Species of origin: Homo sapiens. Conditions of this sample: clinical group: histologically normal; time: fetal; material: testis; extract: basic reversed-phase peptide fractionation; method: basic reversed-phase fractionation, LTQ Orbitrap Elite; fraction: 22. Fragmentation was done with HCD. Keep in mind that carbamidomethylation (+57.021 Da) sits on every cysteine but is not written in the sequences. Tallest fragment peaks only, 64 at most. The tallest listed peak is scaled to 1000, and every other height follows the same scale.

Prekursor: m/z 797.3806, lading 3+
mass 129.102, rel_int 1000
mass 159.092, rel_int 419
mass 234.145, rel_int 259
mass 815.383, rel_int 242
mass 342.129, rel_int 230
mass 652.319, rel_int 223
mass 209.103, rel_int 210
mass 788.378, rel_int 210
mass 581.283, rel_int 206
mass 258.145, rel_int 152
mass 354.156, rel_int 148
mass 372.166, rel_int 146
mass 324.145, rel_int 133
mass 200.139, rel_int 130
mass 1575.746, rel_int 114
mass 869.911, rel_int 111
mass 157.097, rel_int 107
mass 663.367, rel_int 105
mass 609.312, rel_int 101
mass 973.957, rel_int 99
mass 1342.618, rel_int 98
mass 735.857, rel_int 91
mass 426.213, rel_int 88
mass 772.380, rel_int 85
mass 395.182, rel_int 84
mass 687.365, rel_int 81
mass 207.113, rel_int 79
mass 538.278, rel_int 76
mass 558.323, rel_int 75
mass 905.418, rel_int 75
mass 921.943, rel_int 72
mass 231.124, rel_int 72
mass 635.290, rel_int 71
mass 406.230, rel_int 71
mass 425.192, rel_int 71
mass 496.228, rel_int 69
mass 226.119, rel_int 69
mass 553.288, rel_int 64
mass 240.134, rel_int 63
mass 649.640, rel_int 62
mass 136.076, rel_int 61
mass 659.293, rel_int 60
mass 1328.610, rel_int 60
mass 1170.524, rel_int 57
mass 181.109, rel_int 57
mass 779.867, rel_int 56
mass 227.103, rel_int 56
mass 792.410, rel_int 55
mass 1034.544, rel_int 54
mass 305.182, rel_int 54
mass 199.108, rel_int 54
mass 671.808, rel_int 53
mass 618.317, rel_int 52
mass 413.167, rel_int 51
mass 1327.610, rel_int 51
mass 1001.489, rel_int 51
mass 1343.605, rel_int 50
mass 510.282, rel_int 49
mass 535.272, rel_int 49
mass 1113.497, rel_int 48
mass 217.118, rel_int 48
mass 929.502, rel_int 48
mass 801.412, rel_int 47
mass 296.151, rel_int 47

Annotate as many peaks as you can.
mz,ion
129.102,a1
136.076,immonium Y
157.097,b1
159.092,immonium W
181.109,HA-CO internal
199.108,PE-CO internal
200.139,AK internal
209.103,HA internal
217.118,y2-NH3
227.103,PE internal
234.145,y2
240.134,b2-H2O
258.145,b2
296.151,WH-CO internal
305.182,y3
324.145,WH internal
342.129,PED internal
372.166,HAY internal
395.182,WHA internal
406.230,y4
413.167,PEDA internal
425.192,TWH internal
426.213,b3-H2O
496.228,TWHA internal
535.272,y5
553.288,a4
581.283,b4
649.640,y17+++
652.319,b5
663.367,y6
779.867,y14-NH3++
788.378,y14++
792.410,y7
815.383,b6
869.911,y15++
973.957,y17++
1034.544,y9
1575.746,y14

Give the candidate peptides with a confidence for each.
[Carbamyl]-LTWHAYPEDAENKEKETAKS
Probability correct: 99%